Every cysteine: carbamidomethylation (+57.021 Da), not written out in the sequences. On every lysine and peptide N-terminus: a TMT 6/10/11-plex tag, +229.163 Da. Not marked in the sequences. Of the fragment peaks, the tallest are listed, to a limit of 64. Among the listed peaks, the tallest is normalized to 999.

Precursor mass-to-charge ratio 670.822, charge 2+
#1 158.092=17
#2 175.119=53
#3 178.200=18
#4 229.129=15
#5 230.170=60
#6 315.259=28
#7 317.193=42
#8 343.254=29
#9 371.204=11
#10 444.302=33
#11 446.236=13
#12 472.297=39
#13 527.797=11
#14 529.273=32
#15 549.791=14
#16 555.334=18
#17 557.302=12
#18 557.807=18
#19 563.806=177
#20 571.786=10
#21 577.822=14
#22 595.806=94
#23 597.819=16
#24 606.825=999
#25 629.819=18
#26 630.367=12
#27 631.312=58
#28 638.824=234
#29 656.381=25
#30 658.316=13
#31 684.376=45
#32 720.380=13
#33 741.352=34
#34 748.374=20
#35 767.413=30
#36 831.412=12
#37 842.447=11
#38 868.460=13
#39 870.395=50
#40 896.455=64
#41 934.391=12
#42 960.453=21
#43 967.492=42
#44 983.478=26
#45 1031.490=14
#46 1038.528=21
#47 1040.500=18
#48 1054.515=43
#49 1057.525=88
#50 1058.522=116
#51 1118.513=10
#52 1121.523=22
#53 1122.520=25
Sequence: LEM(+15.99)EM(+15.99)EAAR
Estimated probability: 90%
Close rivals: nothing close
Monoisotopic mass: 1339.6315 Da
Share of listed intensity explained: 26%
Backbone bonds with an ion: 6 of 8
Precursor neutral mass: 1339.629 Da
Explained peaks:
- 638.824: parent-CH4SO²⁺
- 230.170: cleaved tag
- 175.119: y1
- 684.376: b4-CH4SO
- 317.193: y3
- 472.297: b2
- 444.302: a2
- 529.273: y5-CH4SO
- 343.254: b1
- 315.259: a1
- 960.453: b6-CH4SO
- 748.374: b4
- 555.334: b3-CH4SO
- 158.092: y1-NH3
- 229.129: y2-NH3
- 1031.490: b7-CH4SO
- 446.236: y4
- 658.316: y6-CH4SO
- 720.380: a4
- 831.412: b5-CH4SO
- 934.391: y8-CH4SO

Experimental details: Source organism: Mus musculus. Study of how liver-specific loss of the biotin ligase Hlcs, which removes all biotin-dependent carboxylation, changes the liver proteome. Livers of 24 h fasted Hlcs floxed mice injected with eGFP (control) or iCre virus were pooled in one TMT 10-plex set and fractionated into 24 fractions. Experimental condition: run type: fraction series; material: liver; genotype: Hlcs floxed; time: 24 h fasted; tmt mix: eGFP-injected control and iCre-injected Hlcs liver knockout; fraction: 2. Digest: trypsin. Mass spectrometer Orbitrap Fusion Lumos, fragmentation HCD.